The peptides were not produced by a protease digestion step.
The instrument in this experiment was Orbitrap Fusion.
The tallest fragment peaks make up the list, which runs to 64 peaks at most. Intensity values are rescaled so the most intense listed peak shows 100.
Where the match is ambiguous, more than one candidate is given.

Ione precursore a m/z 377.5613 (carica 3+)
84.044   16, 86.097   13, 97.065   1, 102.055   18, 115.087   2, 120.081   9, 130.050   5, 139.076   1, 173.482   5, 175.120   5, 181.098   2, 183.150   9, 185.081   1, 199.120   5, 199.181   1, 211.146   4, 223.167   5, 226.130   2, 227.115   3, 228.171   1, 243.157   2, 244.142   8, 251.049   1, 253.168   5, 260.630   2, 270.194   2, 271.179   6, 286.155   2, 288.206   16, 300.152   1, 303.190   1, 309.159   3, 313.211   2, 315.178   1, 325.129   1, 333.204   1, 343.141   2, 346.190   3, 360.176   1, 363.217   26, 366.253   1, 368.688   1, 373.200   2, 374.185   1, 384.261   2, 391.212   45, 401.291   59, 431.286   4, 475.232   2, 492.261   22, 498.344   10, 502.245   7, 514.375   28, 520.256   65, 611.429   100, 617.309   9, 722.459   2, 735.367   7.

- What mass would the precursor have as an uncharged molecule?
  1129.662 Da, obtained as 3 × (m/z − 1.00728).

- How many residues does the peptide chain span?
  Number of residues: 9.

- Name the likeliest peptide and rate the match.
  1) RSFEPILRL (0.99)

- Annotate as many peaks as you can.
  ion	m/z
y_5	611.429
b_4	520.256
y_3	401.291
b_3	391.212
y_4	514.375
a_3	363.217
a_4	492.261
imm E	102.055
imm E-H2O	84.044
y_2	288.206
imm L/I	86.097
imm F	120.081
int PI-CO	183.150
b_5	617.309
b_2	244.142
b_4-H2O	502.245
y_2-NH3	271.179
int PI	211.146
b_5++	309.159
b_2-NH3	227.115
b_2-H2O	226.130
y_2-H2O	270.194
b_3-H2O	373.200
y_6-H2O	722.459
b_4++	260.630
y_3-NH3	384.261
b_3-NH3	374.185
b_5-H2O++	300.152

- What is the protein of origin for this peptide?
  Protein zer-1 homolog (ZER1, Q7Z7L7), residues 681 to 689.

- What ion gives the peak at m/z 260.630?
  Identity of m/z 260.630: b_4++ - the first 4 residues (RSFE), charge 2+.